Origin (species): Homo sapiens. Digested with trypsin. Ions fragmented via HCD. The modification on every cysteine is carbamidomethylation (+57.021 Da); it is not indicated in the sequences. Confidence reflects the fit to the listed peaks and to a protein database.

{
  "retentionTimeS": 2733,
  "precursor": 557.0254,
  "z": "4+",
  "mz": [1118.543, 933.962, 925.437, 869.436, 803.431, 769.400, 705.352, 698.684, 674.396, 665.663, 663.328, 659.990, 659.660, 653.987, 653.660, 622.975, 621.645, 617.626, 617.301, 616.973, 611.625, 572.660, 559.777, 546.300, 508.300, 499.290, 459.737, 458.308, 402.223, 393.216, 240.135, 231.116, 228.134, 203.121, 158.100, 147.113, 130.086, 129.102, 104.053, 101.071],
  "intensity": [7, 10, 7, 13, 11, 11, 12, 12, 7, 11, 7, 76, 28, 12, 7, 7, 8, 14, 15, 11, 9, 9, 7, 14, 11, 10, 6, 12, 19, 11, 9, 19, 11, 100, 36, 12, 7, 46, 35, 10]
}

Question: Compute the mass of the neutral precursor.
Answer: By the relation M = (m/z − 1.00728) × 4, M is 2224.072 Da.

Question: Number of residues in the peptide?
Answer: Number of residues: 18.

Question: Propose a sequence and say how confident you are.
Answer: MVQEAEKYKAEDEKQRDK - 0.99

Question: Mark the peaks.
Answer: y(1) 147.11, y(4) 546.30, y(5) 674.40, y(6) 803.43, y(6)++ 402.22, y(7)++ 459.74, y(9) 1118.54, y(9)++ 559.78, y(11)++ 705.35, y(12)++ 769.40, y(14)++ 869.44, y(15)++ 933.96, y(15)+++ 622.98, y(16)+++ 665.66, y(17)+++ 698.68, b(2) 231.12, y(1)-H2O 129.10, y(1)-NH3 130.09, y(6)-H2O++ 393.22, y(15)-NH3++ 925.44, a(2) 203.12, int(VQ) 228.13, immonium Q 101.07, immonium M 104.05